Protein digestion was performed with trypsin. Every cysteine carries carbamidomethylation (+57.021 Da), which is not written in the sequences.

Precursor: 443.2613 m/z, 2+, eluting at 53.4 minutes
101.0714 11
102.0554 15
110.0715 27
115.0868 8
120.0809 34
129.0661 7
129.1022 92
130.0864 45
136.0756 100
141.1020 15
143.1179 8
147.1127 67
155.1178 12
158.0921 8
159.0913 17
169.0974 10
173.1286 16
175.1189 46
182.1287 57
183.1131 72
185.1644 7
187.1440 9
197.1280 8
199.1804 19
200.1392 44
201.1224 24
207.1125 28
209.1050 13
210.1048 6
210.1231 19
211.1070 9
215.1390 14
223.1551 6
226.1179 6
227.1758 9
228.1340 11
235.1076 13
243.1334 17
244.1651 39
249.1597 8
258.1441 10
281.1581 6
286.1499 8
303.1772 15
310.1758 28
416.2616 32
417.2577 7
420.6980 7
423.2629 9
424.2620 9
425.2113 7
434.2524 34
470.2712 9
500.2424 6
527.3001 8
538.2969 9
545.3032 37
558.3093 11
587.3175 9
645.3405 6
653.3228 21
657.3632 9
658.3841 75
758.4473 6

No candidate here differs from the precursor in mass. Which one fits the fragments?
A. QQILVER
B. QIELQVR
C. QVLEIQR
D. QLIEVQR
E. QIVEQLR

C; QVLEIQR. For the b and y ions, the match counts are 1 for A, 1 for B, 6 for C, 2 for D and 3 for E.

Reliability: firm, 98%
Matched peaks: y5 (658.3841), y1 (175.1189), a2 (200.1392), y4 (545.3032), precursor-H2O(2+) (434.2524), y3 (416.2616), b2-H2O (210.1231), imm. E (102.0554), y2 (303.1772), a1 (101.0714), b2 (228.1340), b2-NH3 (211.1070), y1-NH3 (158.0921), y2-NH3 (286.1499)